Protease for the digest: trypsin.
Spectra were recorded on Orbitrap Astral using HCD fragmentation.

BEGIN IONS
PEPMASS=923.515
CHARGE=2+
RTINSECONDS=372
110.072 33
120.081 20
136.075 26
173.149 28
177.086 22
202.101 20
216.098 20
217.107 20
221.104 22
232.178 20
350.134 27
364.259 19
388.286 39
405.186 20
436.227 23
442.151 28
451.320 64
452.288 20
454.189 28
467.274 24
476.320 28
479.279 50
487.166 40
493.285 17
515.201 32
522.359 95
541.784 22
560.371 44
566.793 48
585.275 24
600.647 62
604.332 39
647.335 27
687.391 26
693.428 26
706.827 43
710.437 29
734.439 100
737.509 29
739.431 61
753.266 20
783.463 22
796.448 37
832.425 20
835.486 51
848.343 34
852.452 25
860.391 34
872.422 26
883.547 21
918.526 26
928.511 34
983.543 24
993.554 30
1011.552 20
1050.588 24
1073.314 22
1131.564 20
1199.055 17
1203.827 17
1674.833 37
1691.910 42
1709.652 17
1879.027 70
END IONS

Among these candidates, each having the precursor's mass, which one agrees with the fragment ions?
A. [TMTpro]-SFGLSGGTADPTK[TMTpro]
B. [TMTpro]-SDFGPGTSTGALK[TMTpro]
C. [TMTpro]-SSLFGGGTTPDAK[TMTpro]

[TMTpro]-SSLFGGGTTPDAK[TMTpro], option C.

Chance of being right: 0.99
Matched peaks:
120.08 imm(F)
216.10 int GGT
451.32 y1
479.28 b2
522.36 y2
734.44 y4
739.43 b4
796.45 b5
835.49 y5
918.53 y6-18
983.54 a8
993.55 y7
1011.55 b8
1050.59 y8